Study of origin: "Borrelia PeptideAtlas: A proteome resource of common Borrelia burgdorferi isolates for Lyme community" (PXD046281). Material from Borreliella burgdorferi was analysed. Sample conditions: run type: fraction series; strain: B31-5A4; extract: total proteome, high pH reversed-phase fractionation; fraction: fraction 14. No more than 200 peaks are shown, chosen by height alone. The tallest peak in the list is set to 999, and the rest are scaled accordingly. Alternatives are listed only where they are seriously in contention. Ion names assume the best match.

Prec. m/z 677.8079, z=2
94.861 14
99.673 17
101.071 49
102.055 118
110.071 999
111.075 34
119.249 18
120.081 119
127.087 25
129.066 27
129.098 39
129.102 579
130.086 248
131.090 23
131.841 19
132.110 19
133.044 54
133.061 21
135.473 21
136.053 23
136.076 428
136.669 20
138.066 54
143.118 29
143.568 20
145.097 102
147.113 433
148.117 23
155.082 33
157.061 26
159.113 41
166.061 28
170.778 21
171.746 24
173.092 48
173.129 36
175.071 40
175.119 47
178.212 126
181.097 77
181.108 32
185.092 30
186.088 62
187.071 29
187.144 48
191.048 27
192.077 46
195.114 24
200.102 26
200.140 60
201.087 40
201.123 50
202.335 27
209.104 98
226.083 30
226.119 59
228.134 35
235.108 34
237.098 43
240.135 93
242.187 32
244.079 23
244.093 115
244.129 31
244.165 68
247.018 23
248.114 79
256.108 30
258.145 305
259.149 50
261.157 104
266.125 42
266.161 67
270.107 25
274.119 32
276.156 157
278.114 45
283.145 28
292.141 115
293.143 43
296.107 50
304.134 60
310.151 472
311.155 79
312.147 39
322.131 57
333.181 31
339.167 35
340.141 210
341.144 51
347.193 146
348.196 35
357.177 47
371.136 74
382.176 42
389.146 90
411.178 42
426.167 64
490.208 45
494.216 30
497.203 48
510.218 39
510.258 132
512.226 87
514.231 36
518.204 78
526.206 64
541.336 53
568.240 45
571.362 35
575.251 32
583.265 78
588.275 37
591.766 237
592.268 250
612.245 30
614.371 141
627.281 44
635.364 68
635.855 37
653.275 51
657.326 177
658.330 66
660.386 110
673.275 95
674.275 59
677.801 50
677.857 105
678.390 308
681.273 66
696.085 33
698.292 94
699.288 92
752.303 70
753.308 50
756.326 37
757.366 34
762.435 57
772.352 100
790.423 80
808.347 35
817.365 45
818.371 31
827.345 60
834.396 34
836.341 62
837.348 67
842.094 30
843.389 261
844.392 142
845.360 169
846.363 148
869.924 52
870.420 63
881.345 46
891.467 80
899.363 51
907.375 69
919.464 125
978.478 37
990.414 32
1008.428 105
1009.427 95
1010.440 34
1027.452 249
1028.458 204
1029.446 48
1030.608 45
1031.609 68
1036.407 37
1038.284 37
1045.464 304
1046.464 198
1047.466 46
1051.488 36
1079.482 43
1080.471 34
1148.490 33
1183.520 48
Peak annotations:
147.113	y1 +K
276.156	y2 +E
347.193	y3 +A
510.258	y4 +Y
657.326	y5 +F
772.352	y6 +D
843.389	y7 +A
1045.464	y8 +W(ox)
591.766	y9++ +H
627.281	y10++ +A
173.092	b2 +TA
310.151	b3 +H
512.226	b4 +W(ox)
583.265	b5 +A
698.292	b6 +D
845.360	b7 +F
1008.428	b8 +Y
129.102	y1-H2O
130.086	y1-NH3
258.145	y2-H2O
1027.452	y8-H2O
514.231	y8-H2O++
155.082	b2-H2O
494.216	b4-H2O
827.345	b7-H2O
990.414	b8-H2O
145.097	a2
817.365	a7
677.801	p++
181.108	int. AH-CO
187.071	int. AD
201.087	int. AE
209.104	int. AH
235.108	int. YA
274.119	int. W(ox)A
312.147	int. HW(ox)-CO
340.141	int. HW(ox)
382.176	int. FYA
389.146	int. W(ox)AD
411.178	int. AHW(ox)
426.167	int. DFY
497.203	int. ADFY
526.206	int. HW(ox)AD
102.055	E immonium
110.071	H immonium
120.081	F immonium
136.076	Y immonium
111.075	H immonium isotope
131.090	y1-NH3 isotope
148.117	y1 isotope
259.149	y2-H2O isotope
311.155	b3 isotope
341.144	int. HW(ox) isotope
348.196	y3 isotope
592.268	y9++ isotope
658.330	y5 isotope
818.371	a7 isotope
844.392	y7 isotope
846.363	b7 isotope
1009.427	b8 isotope
1010.440	b8 2nd isotope
1028.458	y8-H2O isotope
1029.446	y8-H2O 2nd isotope
1046.464	y8 isotope
1047.466	y8 2nd isotope
Peptide: TAHW(ox)ADFYAEK (very high)
Modifications: oxidation on W4; Molecular formula: C63H83N15O19; Intensity explained: 60%; Bonds covered: 10 of 10; Neutral mass: 1353.601 Da; Order taken from the database: none